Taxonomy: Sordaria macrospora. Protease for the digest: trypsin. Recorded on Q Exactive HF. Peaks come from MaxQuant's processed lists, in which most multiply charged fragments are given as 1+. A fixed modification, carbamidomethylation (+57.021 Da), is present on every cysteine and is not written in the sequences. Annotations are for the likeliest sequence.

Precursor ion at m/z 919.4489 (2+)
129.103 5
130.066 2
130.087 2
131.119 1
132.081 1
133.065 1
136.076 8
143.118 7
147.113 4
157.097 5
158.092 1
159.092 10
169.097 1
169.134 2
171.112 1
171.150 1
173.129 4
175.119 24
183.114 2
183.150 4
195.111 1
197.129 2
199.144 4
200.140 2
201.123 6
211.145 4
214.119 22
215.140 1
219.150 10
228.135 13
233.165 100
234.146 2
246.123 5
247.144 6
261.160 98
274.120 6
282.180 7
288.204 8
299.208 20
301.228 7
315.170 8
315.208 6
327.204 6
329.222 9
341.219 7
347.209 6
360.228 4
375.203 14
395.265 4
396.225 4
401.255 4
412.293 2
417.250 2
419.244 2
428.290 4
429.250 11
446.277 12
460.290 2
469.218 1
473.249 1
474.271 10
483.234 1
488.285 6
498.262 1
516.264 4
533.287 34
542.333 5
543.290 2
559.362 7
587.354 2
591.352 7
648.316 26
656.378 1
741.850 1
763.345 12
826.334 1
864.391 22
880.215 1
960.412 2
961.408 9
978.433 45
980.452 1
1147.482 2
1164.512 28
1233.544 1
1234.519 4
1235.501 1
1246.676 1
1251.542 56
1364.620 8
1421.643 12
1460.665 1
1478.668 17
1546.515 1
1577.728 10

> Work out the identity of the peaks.
129.103: VG-CO internal, 143.118: GL-CO internal, 157.097: VG internal, 158.092: y1-NH3, 159.092: W immonium, 171.112: GL internal, 173.129: LS-CO internal, 175.119: y1, 183.114: LS-H2O internal, 201.123: LS internal, 214.119: VGG internal, 219.150: FV-CO internal, 228.135: GGL internal, 233.165: a2, 246.123: SW-CO internal, 247.144: FV internal, 261.160: b2, 274.120: SW internal, 288.204: y2, 327.204: VGGL internal, 360.228: b3, 417.250: b4, 419.244: y3, 446.277: a5, 474.271: b5, 516.264: y4-NH3, 533.287: y4, 559.362: a6, 587.354: b6, 648.316: y5, 656.378: b7-H2O, 763.345: y6, 864.391: y7, 960.412: y8-H2O, 961.408: y8-NH3, 978.433: y8, 1147.482: y9-NH3, 1164.512: y9, 1233.544: y10-H2O, 1234.519: y10-NH3, 1251.542: y10, 1364.620: y11, 1421.643: y12, 1460.665: y13-H2O, 1478.668: y13, 1577.728: y14

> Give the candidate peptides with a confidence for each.
LFVGGLSWNTDDNMLR
Probability: 0.99
Alternative assignments: -

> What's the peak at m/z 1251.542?
The ion y10 accounts for m/z 1251.542: the last 10 residues (SWNTDDNMLR), charge 1+.